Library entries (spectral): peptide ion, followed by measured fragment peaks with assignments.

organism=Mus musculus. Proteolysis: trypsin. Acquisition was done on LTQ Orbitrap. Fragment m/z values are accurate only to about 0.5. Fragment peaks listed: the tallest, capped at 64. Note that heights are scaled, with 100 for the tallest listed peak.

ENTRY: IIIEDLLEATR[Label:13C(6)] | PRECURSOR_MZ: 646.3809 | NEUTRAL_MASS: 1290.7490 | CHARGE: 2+
m/z	Abundance (%)	label
351.1	7
352.4	6
353.3	7	y3
425.0	6
439.6	6
481.5	11
482.3	28	y4
502.7	8
514.2	7
515.4	8
524.1	7
531.5	10
532.3	14
533.4	11
545.0	6
546.3	7
548.5	10
549.3	7
553.5	12
567.0	8
568.1	7
572.4	8
573.2	8
574.2	17
584.0	7
589.6	19
594.4	7
595.4	9	y5
601.2	19
602.3	6
603.3	7
609.4	8
610.2	15
617.3	7
624.4	11
625.2	12
627.3	52
628.4	100
629.3	15
637.1	31	precursor-H2O++
669.0	7
673.4	7
697.2	17
772.1	7
778.8	9
781.5	8
784.6	8
809.5	8
810.4	8	b7
823.5	20	y7
851.2	7
888.1	6
934.6	8	y8-H2O
935.4	8
936.4	7
939.6	7	b8
952.6	25	y8
1007.4	11
1010.6	14	b9
1048.0	7
1049.2	6
1065.6	70	y9
1139.7	7
1178.6	8	y10
//
Est. probability: 99%

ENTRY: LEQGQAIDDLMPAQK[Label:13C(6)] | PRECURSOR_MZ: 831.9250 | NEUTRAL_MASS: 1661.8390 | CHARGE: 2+
m/z	Abundance (%)	label
258.2	7
275.3	9
276.2	11
342.4	6
343.1	26	a3
344.2	8
345.2	7
347.4	15
348.3	9
371.0	55	b3
372.0	54
373.1	20
378.1	10
449.3	42	y4
456.0	36
456.9	11
460.4	13
481.0	8
484.0	49
485.1	100
486.0	15
509.3	7
538.5	10
555.0	46
556.2	42
572.0	8
576.5	6
580.4	8	y5
627.5	6
648.1	47
666.3	18
667.2	9
667.8	16
669.0	8
675.3	10	y6-H2O
686.8	7
693.5	10	y6
703.0	8
737.7	6
748.4	7
759.5	16
777.8	7
788.4	63
789.2	7
795.2	17
808.4	12	y7
813.2	99
814.2	49
815.4	15
822.2	20
922.4	10
923.3	9
928.7	6
1017.4	7
1036.5	7	y9
1083.3	14	b10
1107.7	7	y10
1149.8	6
1183.1	7
1214.5	54	b11
1215.6	19	b11 iso1
1233.5	9
1382.2	8
1510.5	10	b14
//
Est. probability: 99%

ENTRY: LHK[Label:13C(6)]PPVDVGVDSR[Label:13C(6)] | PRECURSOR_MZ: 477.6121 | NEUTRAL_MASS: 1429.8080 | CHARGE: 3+
m/z	Abundance (%)	label
234.3	7
250.6	4
251.3	16
268.1	72	y2
269.3	2
325.7	4
339.6	4
340.8	4
365.6	2
374.3	2
383.1	5	y3
385.2	3	b3
388.3	5
390.3	2
397.3	16	b7++
432.6	4
439.3	4
440.0	23	y12+++
442.3	2
446.7	11	b8++
447.3	3
455.2	2
458.6	2
462.5	3
465.6	9
466.4	4
468.0	6
468.8	5
523.8	9	y10++
524.9	5
525.8	6
526.4	2
532.8	2
539.2	18	y5
540.3	2	y5 iso1
543.2	2
554.5	6
559.5	6
560.5	18
564.7	3
573.3	4
581.0	3
582.2	100	b11++
582.8	26
585.1	3
590.7	30	y11++
591.4	9
592.6	4
596.1	2
597.5	4
598.5	13
601.2	2
602.1	3
638.2	13	y6
639.3	2	y6 iso1
659.3	3	y12++
678.3	2	b6
753.2	5	y7
779.3	9
780.4	2
793.5	5	b7
912.7	2
913.4	8
914.4	3
//
Est. probability: 99%